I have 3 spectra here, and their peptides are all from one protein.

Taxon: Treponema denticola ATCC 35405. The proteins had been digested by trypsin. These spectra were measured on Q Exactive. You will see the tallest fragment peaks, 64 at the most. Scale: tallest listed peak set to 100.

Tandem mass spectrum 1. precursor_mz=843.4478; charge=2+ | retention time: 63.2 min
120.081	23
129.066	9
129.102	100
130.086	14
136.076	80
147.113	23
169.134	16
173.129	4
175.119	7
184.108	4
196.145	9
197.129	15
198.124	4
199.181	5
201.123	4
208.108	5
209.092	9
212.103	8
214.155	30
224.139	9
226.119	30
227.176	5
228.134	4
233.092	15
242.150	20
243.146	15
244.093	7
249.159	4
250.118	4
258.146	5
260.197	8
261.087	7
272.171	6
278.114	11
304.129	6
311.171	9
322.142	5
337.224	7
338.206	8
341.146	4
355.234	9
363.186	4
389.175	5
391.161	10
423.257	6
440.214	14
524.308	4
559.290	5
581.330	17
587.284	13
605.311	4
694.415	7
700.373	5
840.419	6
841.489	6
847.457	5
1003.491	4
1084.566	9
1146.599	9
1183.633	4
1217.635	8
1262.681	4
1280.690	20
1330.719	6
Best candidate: YNKPVNEFIGTYIK [confident, 99%]
Ion assignments:
120.081	23	Imm-F
129.066	9	?
129.102	100	y(1)-H2O
130.086	14	y(1)-NH3
136.076	80	Imm-Y
147.113	23	y(1)
169.134	16	?
173.129	4	?
175.119	7	?
184.108	4	?
196.145	9	?
197.129	15	?
198.124	4	?
199.181	5	?
201.123	4	?
208.108	5	?
209.092	9	?
212.103	8	?
214.155	30	?
224.139	9	?
226.119	30	?
227.176	5	?
228.134	4	?
233.092	15	?
242.150	20	?
243.146	15	?
244.093	7	?
249.159	4	?
250.118	4	a(2)
258.146	5	?
260.197	8	y(2)
261.087	7	b(2)-NH3
272.171	6	?
278.114	11	b(2)
304.129	6	GTY-H2O internal
311.171	9	PVN internal
322.142	5	GTY internal
337.224	7	?
338.206	8	?
341.146	4	?
355.234	9	?
363.186	4	?
389.175	5	?
391.161	10	NEF internal
423.257	6	y(3)
440.214	14	PVNE internal
524.308	4	y(4)
559.290	5	?
581.330	17	y(5)
587.284	13	PVNEF internal
605.311	4	?
694.415	7	y(6)
700.373	5	?
840.419	6	?
841.489	6	y(7)
847.457	5	?
1003.491	4	?
1084.566	9	y(9)
1146.599	9	?
1183.633	4	y(10)
1217.635	8	?
1262.681	4	y(11)-H2O
1280.690	20	y(11)
1330.719	6	?

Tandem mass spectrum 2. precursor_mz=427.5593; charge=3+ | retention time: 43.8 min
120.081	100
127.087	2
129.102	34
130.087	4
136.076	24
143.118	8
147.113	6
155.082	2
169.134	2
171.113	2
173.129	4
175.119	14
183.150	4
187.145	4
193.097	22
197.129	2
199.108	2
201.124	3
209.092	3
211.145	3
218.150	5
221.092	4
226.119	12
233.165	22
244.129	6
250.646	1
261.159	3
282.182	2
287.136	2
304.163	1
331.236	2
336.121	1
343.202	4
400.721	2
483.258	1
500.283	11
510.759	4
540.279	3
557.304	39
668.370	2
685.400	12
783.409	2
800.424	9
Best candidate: FLGYDKGPVER [confident, 99%]
Ion assignments:
120.081	100	Imm-F
127.087	2	GP-CO internal
129.102	34	?
130.087	4	?
136.076	24	Imm-Y
143.118	8	LG-CO internal
147.113	6	?
155.082	2	GP internal
169.134	2	PV-CO internal
171.113	2	LG internal
173.129	4	?
175.119	14	y(1)
183.150	4	?
187.145	4	?
193.097	22	GY-CO internal
197.129	2	PV internal
199.108	2	?
201.124	3	?
209.092	3	?
211.145	3	?
218.150	5	?
221.092	4	GY internal
226.119	12	?
233.165	22	a(2)
244.129	6	DK internal
250.646	1	y(4)++
261.159	3	b(2)
282.182	2	?
287.136	2	y(2)-NH3
304.163	1	y(2)
331.236	2	?
336.121	1	GYD internal
343.202	4	y(6)++
400.721	2	y(7)++
483.258	1	y(4)-NH3
500.283	11	y(4)
510.759	4	y(9)++
540.279	3	y(5)-NH3
557.304	39	y(5)
668.370	2	y(6)-NH3
685.400	12	y(6)
783.409	2	y(7)-NH3
800.424	9	y(7)

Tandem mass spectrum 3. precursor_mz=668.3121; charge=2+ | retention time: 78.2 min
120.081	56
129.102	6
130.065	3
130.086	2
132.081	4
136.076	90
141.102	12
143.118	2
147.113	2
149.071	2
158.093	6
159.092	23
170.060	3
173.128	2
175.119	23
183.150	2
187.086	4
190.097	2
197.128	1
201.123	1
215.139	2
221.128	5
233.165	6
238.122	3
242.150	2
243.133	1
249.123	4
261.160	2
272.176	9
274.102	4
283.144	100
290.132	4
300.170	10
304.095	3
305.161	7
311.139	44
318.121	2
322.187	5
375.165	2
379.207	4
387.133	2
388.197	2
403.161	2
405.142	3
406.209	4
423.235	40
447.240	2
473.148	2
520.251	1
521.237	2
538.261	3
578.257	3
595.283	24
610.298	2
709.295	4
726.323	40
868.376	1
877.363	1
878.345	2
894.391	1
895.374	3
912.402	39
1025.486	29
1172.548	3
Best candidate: YFLWMGDTFR [confident, 99%]
Ion assignments:
120.081	56	Imm-F
129.102	6	?
130.065	3	?
130.086	2	?
132.081	4	?
136.076	90	Imm-Y
141.102	12	?
143.118	2	?
147.113	2	?
149.071	2	?
158.093	6	y(1)-NH3
159.092	23	Imm-W
170.060	3	?
173.128	2	?
175.119	23	y(1)
183.150	2	?
187.086	4	?
190.097	2	?
197.128	1	?
201.123	1	?
215.139	2	?
221.128	5	TF-CO internal
233.165	6	FL-CO internal
238.122	3	?
242.150	2	?
243.133	1	?
249.123	4	TF internal
261.160	2	FL internal
272.176	9	LW-CO internal
274.102	4	GDT internal
283.144	100	a(2)
290.132	4	?
300.170	10	LW internal
304.095	3	MGD internal
305.161	7	y(2)-NH3
311.139	44	b(2)
318.121	2	?
322.187	5	y(2)
375.165	2	?
379.207	4	?
387.133	2	?
388.197	2	?
403.161	2	?
405.142	3	MGDT internal
406.209	4	b(3)-H2O
423.235	40	y(3)
447.240	2	FLW internal
473.148	2	?
520.251	1	y(4)-H2O
521.237	2	y(4)-NH3
538.261	3	y(4)
578.257	3	y(5)-NH3
595.283	24	y(5)
610.298	2	b(4)
709.295	4	y(6)-NH3
726.323	40	y(6)
868.376	1	?
877.363	1	?
878.345	2	?
894.391	1	y(7)-H2O
895.374	3	b(7)-H2O
912.402	39	y(7)
1025.486	29	y(8)
1172.548	3	y(9)

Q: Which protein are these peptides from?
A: Oligopeptide/dipeptide ABC transporter, permease protein (TDE_1070, F7ITG6).

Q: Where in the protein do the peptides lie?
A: FLGYDKGPVER (80-90), YFLWMGDTFR (91-100), YNKPVNEFIGTYIK (109-122).

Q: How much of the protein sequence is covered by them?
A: The sequence coverage is 35 of 341 residues, equal to 10%.